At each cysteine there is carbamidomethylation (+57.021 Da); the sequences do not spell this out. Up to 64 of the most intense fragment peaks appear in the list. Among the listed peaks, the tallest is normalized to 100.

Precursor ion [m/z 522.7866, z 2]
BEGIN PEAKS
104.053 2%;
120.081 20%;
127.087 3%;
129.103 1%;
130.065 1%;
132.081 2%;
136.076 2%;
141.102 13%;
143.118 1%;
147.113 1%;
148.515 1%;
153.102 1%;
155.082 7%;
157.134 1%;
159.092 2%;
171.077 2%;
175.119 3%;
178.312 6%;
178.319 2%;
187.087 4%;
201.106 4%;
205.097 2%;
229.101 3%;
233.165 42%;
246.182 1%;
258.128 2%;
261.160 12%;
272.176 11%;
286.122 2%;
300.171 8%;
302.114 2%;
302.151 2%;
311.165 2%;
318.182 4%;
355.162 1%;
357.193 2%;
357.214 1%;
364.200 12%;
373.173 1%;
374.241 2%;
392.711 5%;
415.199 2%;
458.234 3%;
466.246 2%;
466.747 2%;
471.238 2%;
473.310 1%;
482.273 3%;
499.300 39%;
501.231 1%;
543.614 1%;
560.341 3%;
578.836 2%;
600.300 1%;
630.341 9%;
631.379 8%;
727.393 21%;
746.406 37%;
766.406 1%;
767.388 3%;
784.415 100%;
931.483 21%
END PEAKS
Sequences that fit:
1. IFGPMPNLR [99%]
Modified residues: none | Chemical formula: C48H77N13O11S | Theoretical neutral mass: 1043.5586 Da | Precursor mass error: +0.0 ppm | Protein match: Leucine-rich repeat-containing protein 15 (LRRC15, Q8TF66) | Organism: Homo sapiens | Precursor neutral mass: 1043.559 Da | Peptide ends: one end was not made by the enzyme | Order not shown by the fragments: P6-L8
Assignments: 104.05 is Imm-M, 120.08 is Imm-F, 127.09 is internal GP-CO, 155.08 is internal GP, 175.12 is y1, 201.11 is internal PM-CO, 205.10 is internal FG, 229.10 is internal PM, 233.17 is a2, 261.16 is b2, 286.12 is internal GPM, 300.17 is b3-H2O, 302.15 is internal FGP, 318.18 is b3, 364.20 is y6²⁺, 392.71 is y7²⁺, 466.25 is y8²⁺, 466.75 is y8²⁺ M+1, 482.27 is y4-NH3, 499.30 is y4, 630.34 is y5, 727.39 is y6, 767.39 is y7-NH3, 784.42 is y7, 931.48 is y8

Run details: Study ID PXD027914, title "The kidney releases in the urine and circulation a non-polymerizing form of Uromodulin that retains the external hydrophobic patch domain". The material is from Homo sapiens. Experimental condition: method: Orbitrap Fusion Lumos, trypsin digest, EThcD. The peptides result from digestion with trypsin. Ion dissociation was performed by HCD.